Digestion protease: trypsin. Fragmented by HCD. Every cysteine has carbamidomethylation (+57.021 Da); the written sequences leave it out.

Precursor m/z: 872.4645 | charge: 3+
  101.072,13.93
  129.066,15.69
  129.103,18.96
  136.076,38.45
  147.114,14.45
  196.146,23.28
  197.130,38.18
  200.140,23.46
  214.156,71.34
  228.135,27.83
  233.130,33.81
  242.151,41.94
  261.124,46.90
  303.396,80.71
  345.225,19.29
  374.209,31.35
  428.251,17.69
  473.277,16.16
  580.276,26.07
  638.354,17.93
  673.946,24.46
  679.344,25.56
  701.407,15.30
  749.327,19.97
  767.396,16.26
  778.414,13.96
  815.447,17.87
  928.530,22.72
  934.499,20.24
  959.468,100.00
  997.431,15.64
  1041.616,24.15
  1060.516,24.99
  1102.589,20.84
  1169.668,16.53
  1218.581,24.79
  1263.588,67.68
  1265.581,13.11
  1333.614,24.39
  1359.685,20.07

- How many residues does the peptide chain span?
  Length: 23 residues.

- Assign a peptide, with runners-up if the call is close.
  NLLKTNMLLQLDGTTPICEDIGR
Chance of being right: 0.99
Competing matches: none close

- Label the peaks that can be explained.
  101.072 immonium Q | 200.140 a2 | 228.135 b2 | 345.225 y3 | 749.327 y6 | 815.447 b7 | 928.530 b8 | 959.468 y8 | 1041.616 b9 | 1060.516 y9 | 1169.668 b10 | 1218.581 y11 | 1333.614 y12

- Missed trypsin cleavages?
  1 (after K4).

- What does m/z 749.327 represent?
  Peak m/z 749.327 -> y6: the last 6 residues (CEDIGR), charge 1+.

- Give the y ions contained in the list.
  y3, y6, y8, y9, y11 and y12.

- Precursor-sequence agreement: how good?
  Calculated m/z 872.4559 implies an error of +9.9 ppm.